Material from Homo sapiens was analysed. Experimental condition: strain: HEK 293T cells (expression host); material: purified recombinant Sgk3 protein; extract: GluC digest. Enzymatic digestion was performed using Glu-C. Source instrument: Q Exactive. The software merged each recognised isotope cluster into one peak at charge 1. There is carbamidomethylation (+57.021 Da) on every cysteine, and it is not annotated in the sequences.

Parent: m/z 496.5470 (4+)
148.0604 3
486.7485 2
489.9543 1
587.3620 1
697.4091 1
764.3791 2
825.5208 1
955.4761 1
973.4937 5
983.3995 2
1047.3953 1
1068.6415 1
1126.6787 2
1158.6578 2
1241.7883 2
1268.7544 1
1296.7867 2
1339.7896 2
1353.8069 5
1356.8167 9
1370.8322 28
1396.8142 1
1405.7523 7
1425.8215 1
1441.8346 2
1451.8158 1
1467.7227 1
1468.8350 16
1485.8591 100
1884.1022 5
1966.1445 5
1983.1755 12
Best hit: FKRKHKKDISQNKRAV
Match confidence: 0.90
Matched intensity: 9%
Bonds covered: 4 of 15
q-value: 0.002
Measured neutral mass: 1982.159 Da
Specificity: one end was not made by the enzyme
Order taken from the database: F1-K6, K7-D8, I9-S10, N12-V16
Peak identities:
- y5, 587.3620
- b6, 825.5208
- b8, 1068.6415
- y10, 1158.6578
- b10, 1268.7544
- b11, 1396.8142
- precursor, 1983.1755